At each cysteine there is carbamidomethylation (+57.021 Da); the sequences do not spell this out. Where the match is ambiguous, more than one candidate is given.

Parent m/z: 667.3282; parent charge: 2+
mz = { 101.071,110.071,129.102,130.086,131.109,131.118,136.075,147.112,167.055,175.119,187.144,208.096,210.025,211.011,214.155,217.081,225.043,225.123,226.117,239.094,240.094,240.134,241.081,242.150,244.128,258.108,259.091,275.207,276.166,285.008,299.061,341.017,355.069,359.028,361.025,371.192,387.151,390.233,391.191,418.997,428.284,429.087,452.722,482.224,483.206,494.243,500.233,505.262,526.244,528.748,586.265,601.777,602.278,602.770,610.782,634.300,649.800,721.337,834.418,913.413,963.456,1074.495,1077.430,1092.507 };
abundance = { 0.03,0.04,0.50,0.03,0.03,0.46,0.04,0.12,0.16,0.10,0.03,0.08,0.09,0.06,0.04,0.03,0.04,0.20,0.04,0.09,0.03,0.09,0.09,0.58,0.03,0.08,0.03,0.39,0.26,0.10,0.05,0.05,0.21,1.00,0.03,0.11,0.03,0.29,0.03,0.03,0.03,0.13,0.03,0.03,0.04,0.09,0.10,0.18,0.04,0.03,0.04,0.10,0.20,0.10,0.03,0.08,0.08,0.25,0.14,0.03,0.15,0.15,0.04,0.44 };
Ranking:
1. LQEELSEN[Deamidated]DKK	confident, 99%
Formula: C55H92N14O24
Calculated monoisotopic mass: 1332.6409 Da
Precursor error: +0.7 ppm
Bond coverage: 10 of 10
Protein match: Structural maintenance of chromosomes protein 2 (SMC2, O95347)
Location: 263-273
Residues the ladder does not order: none
Assignments: 242.150: b2; 129.102: y1-H2O; 1092.507: y9; 275.207: y2; 390.233: y3; 721.337: y6; 602.278: y10-NH3^2; 225.123: b2-NH3; 505.262: y4; 963.456: y8; 1074.495: y9-H2O; 834.418: y7; 147.112: y1; 371.192: b3; 601.777: y10-H2O^2; 500.233: b4; 241.081: internal-EE-H2O; 258.108: internal-QE; 634.300: y5; 483.206: b4-NH3; 214.155: a2; 130.086: y1-NH3; 101.071: imm. Q; 610.782: y10^2; 259.091: internal-EE; 244.128: internal-DK; 217.081: internal-SE; 482.224: b4-H2O; 387.151: internal-QEE

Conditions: organism=Homo sapiens. Sample conditions: strain: primary erythroid progenitor (CFU-E) cells; material: whole cell lysate; clinical group: healthy donor; treatment: unstimulated, growth factor deprived; method: label-free LC-MS/MS, Q Exactive. Digest: trypsin. Fragmentation used: HCD.